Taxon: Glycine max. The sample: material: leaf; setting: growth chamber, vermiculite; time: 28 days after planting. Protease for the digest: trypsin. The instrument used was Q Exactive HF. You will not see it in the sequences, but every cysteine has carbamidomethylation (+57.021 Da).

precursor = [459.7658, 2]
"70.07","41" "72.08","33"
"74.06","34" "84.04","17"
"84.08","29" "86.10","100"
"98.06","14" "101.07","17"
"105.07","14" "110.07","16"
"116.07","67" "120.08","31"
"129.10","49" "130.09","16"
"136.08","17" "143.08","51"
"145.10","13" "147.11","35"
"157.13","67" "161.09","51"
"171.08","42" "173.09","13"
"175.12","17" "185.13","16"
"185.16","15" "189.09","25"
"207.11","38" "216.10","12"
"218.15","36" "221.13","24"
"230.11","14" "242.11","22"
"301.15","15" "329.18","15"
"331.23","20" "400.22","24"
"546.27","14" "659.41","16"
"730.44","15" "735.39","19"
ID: STATQVIAK (99%)
PTMs: none
Matched intensity: 54%
Cleavages seen: 5 of 8
Stretches of unproven order: S1-T2, T4-V6
Annotated peaks:
86.10: imm L/I
161.09: a2
129.10: y1-H2O
171.08: b2-H2O
218.15: y2
147.11: y1
74.06: imm T
72.08: imm V
84.08: imm K-NH3
189.09: b2
400.22: int. ATQV
242.11: b3-H2O
331.23: y3
101.07: imm Q
84.04: imm Q-NH3
130.09: y1-NH3
659.41: y6
301.15: int. ATQ
730.44: y7
329.18: int. TQV